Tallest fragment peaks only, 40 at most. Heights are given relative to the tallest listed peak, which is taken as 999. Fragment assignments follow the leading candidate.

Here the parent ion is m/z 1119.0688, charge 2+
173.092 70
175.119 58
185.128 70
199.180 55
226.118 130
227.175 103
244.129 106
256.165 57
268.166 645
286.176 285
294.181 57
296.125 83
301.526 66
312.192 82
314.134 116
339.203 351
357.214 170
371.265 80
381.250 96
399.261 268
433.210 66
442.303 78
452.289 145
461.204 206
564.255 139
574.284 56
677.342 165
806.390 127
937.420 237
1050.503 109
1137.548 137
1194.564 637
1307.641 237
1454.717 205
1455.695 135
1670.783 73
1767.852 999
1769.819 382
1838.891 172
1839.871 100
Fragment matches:
173.09,b2
175.12,y1
185.13,int LA
199.18,int IL-CO
227.18,int IL
268.17,b3-H2O
286.18,b3
296.13,int PSE-H2O
314.13,int PSE
371.27,a4
381.25,b4-H2O
399.26,b4
452.29,b5-H2O
461.20,int PSEF
564.26,y4
574.28,int PSEFI
677.34,y5
806.39,y6
937.42,y7
1050.50,y8
1137.55,y9
1194.56,y10
1307.64,y11
1454.72,y12
1670.78,y14
1767.85,y15
1838.89,y16
Hits:
#1 ATILAPSEFIGSIMELC(cam)QTR | very high, 99%
Molecular formula: C97H161N25O31S2 | Mass error: -0.1 ppm | Share of listed intensity explained: 76% | Cleavages seen: 15 of 19 | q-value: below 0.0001 | Protein's organism: Streptomyces peucetius

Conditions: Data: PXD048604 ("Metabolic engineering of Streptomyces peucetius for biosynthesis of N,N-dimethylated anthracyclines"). The sample was taken from Streptomyces peucetius subsp. caesius. The peptides come from proteins digested with trypsin. The measurements used Q Exactive HF as the mass spectrometer and HCD for fragmentation.